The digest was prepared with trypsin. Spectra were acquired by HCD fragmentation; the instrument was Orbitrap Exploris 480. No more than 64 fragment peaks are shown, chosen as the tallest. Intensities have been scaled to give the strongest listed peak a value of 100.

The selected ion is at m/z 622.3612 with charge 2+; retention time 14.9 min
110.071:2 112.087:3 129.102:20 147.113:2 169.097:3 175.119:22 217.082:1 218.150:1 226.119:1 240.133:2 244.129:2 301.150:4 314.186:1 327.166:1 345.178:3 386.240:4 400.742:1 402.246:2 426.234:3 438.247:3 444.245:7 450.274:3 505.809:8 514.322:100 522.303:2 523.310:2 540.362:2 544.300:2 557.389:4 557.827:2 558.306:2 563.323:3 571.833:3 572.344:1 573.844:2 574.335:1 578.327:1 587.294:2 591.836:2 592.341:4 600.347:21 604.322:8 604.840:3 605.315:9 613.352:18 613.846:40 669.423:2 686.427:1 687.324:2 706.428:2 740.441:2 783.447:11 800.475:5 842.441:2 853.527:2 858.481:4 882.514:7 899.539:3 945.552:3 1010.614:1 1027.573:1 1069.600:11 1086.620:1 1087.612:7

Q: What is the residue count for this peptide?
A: Its length is 10 residues.

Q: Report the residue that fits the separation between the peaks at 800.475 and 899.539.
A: Gap: 99.064 | Match: valine (V) | Residue mass: 99.068

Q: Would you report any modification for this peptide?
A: The answer is no.

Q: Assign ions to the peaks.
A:
| m/z | ion |
|---|---|
| 175.119 | y1 |
| 557.389 | y4 |
| 686.427 | y5 |
| 800.475 | y6 |
| 400.742 | y6++ |
| 899.539 | y7 |
| 450.274 | y7++ |
| 514.322 | y8++ |
| 571.833 | y9++ |
| 217.082 | b2 |
| 345.178 | b3 |
| 444.245 | b4 |
| 687.324 | b6 |
| 1069.600 | b9 |
| 540.362 | y4-NH3 |
| 783.447 | y6-NH3 |
| 882.514 | y7-NH3 |
| 1010.614 | y8-NH3 |
| 505.809 | y8-NH3++ |
| 563.323 | y9-NH3++ |
| 327.166 | b3-H2O |
| 426.234 | b4-H2O |
| 613.352 | parent-H2O++ |
| 613.846 | parent-NH3++ |
| 244.129 | internal DK |
| 112.087 | Imm-R-NH3 |

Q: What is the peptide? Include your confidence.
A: TDKVNELLRR, very high, 99%

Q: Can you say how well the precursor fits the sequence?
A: The m/z should be 622.3595 in theory, so the error is +2.7 ppm.

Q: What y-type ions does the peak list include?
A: y1, y4, y5, y6, y7, y8 and y9.

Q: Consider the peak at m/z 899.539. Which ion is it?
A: m/z: 899.539 | Ion: y7 | Description: the last 7 residues (VNELLRR), charge 1+

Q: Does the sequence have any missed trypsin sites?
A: The number of missed sites is 2: after K3 and R9.